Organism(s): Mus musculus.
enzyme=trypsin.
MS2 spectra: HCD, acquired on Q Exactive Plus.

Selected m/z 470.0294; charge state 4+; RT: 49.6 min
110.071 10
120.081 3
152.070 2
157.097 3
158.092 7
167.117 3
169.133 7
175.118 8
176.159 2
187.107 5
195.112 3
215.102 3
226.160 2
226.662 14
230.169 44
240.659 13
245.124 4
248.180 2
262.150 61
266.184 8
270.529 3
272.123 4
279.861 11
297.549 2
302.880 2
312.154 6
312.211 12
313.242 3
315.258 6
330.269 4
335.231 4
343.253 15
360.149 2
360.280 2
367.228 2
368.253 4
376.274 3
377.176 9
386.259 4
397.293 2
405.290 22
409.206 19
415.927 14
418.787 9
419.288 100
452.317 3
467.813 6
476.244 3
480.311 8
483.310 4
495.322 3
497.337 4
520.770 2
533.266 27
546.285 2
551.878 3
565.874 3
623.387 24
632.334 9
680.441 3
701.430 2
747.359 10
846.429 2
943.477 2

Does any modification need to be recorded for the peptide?
Yes. Modification entry: a TMT 6/10/11-plex tag on the N-terminus and a TMT 6/10/11-plex tag on K3.

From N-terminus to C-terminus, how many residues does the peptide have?
Residue count: 13.

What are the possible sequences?
[TMT6plex]-LHK[TMT6plex]PPVDVGVDSR
Match confidence: 99%

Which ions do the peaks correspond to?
{"immonium H": 110.071, "internal VG": 157.097, "y1-NH3+": 158.092, "internal PP-CO": 167.117, "y1+": 175.118, "internal VD-CO": 187.107, "internal PP": 195.112, "internal VD": 215.102, "tag ion": 230.169, "b2++": 240.659, "y2-NH3+": 245.124, "y2+": 262.150, "internal DVG": 272.123, "b3+++": 279.861, "internal PVD": 312.154, "b4+++": 312.211, "a1+": 315.258, "b1+": 343.253, "y3-NH3+": 360.149, "y3+": 377.176, "internal PPVD": 409.206, "b7+++": 415.927, "b3++": 419.288, "a2+": 452.317, "b4++": 467.813, "y4+": 476.244, "b2+": 480.311, "internal HK[TMT6plex]": 495.322, "y10++": 520.770, "y5+": 533.266, "b6++": 565.874, "b7++": 623.387, "y6+": 632.334, "b9++": 701.430, "y7+": 747.359, "y8+": 846.429, "y9+": 943.477}

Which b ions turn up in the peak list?
b1, b2, b3, b4, b6, b7 and b9.

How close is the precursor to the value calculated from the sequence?
The calculated m/z is 470.0307, so the error is -2.7 ppm.

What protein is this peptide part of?
Monocarboxylate transporter 4 (Slc16a3, P57787), residues 434 to 446.

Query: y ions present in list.
y1, y2, y3, y4, y5, y6, y7, y8, y9 and y10.